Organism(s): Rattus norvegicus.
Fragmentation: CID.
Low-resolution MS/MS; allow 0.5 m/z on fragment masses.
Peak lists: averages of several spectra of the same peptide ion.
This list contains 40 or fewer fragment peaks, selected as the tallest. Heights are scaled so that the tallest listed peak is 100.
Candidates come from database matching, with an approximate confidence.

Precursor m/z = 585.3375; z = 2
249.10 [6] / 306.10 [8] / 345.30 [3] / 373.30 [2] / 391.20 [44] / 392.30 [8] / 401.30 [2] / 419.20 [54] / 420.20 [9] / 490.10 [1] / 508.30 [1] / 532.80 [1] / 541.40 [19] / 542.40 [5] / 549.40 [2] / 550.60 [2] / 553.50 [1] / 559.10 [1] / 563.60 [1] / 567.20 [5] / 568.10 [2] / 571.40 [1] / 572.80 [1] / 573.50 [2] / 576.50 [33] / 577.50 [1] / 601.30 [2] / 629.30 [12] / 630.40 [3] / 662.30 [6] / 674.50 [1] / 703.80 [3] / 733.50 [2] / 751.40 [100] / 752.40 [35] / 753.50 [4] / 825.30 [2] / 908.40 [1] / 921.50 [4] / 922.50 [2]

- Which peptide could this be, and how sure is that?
  Q(pyro)HGIPIPVTPK
Chance of being right: 0.99

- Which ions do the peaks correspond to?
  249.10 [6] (b2) / 306.10 [8] (b3) / 345.30 [3] (y3) / 373.30 [2] (none) / 391.20 [44] (a4) / 392.30 [8] (none) / 401.30 [2] (b4-H2O) / 419.20 [54] (b4) / 420.20 [9] (b4 13C) / 490.10 [1] (none) / 508.30 [1] (none) / 532.80 [1] (none) / 541.40 [19] (y5) / 542.40 [5] (y5 13C) / 549.40 [2] (none) / 550.60 [2] (none) / 553.50 [1] (none) / 559.10 [1] (none) / 563.60 [1] (none) / 567.20 [5] (none) / 568.10 [2] (none) / 571.40 [1] (none) / 572.80 [1] (none) / 573.50 [2] (none) / 576.50 [33] (precursor-H2O++) / 577.50 [1] (none) / 601.30 [2] (none) / 629.30 [12] (b6) / 630.40 [3] (b6 13C) / 662.30 [6] (none) / 674.50 [1] (none) / 703.80 [3] (none) / 733.50 [2] (none) / 751.40 [100] (y7) / 752.40 [35] (y7 13C) / 753.50 [4] (none) / 825.30 [2] (b8) / 908.40 [1] (none) / 921.50 [4] (y9) / 922.50 [2] (y9 13C)

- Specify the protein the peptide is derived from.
  Argininosuccinate synthase (Ass1, P09034), residues 166 to 176.